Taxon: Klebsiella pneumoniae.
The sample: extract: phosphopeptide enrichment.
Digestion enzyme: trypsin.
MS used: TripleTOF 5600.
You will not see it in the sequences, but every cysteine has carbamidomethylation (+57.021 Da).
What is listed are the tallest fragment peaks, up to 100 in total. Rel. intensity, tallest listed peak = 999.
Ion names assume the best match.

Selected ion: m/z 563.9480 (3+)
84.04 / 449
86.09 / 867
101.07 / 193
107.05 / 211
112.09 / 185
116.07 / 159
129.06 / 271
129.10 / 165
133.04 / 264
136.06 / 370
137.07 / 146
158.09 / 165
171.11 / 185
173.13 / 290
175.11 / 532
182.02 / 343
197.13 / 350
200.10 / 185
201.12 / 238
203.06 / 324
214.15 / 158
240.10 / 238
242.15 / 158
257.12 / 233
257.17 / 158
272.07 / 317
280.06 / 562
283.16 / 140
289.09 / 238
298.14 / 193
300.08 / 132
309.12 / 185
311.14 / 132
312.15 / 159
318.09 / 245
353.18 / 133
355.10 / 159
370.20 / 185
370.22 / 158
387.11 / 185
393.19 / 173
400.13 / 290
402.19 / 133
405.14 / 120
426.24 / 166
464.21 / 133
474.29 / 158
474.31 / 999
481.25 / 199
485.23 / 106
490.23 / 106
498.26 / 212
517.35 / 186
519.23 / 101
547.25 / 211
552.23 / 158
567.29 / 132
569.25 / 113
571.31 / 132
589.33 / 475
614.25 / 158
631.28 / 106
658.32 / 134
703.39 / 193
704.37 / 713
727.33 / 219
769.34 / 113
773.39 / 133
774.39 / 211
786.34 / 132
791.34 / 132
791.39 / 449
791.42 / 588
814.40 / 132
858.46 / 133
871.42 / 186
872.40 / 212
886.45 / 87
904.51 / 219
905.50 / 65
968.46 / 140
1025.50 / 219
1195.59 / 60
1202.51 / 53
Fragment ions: Q-NH3 immonium 84.04, L/I immonium 86.09, Q immonium 101.07, R-NH3 immonium 112.09, y1-NH3 158.09, y1 175.11, b3 242.15, y2-NH3 257.17, int SDD-H2O 300.08, int SDD 318.09, b4-NH3 353.18, b4 370.20, b5-NH3 481.25, b5 498.26, y5-H2O 571.31, y5 589.33, y6 704.37, b7-NH3 769.34, y7-H2O 773.39, b7 786.34, y7 791.39, y8-H2O 886.45, b9-H2O 968.46
Leading candidate: LGAQQCQLSDDSLVR [secure, 99%]
PTMs: only the fixed ones | Molecular formula: C68H116N22O26S | Calculated mass: 1688.8152 Da | Mass error: +4.1 ppm | Matched intensity: 32% | Observed mass: 1688.822 Da | Stretches of unproven order: L1-A3, C6-Q7, D11-V14